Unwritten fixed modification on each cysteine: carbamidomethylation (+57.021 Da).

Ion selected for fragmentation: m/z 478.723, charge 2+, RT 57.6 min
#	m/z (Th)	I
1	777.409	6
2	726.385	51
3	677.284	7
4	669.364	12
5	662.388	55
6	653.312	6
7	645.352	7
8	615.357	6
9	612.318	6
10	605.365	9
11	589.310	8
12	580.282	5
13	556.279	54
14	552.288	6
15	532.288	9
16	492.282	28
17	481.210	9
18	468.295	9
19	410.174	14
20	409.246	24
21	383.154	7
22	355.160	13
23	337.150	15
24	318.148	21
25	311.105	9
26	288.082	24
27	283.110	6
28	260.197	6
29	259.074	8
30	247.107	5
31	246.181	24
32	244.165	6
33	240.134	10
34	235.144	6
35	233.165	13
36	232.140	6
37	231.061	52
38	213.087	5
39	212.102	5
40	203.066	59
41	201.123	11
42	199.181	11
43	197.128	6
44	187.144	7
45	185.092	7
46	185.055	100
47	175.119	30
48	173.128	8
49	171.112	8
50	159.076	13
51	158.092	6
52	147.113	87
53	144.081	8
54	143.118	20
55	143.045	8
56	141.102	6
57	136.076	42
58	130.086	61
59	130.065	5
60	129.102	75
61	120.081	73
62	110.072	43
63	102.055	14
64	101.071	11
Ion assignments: [(147.113, "y1"), (246.181, "y2"), (409.246, "y3"), (556.279, "y4"), (669.364, "y5"), (726.385, "y6"), (231.061, "b2"), (288.082, "b3"), (129.102, "y1-H2O"), (130.086, "y1-NH3"), (492.282, "y4-CH4SO"), (605.365, "y5-CH4SO"), (662.388, "y6-CH4SO"), (777.409, "y7-CH4SO"), (383.154, "b4-H2O"), (203.066, "a2"), (318.148, "internal-GLM[+15.9949]"), (410.174, "internal-M[+15.9949]YV"), (481.210, "internal-GLM[+15.9949]Y"), (136.076, "Imm-Y")]
Possible identities: {"DDGLM[+15.9949]YVK": "99%"}
PTMs: oxidation on M5
Elemental formula: C41H65N9O15S
Monoisotopic mass: 955.4321 Da
Neutral mass: 955.431 Da

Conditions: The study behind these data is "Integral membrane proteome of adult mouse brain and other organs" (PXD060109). The sample is from Mus musculus. Experimental condition: genotype: wild type; material: intestine; extract: integral membrane fraction (carbonate-extracted); time: adult. Proteolysis: trypsin.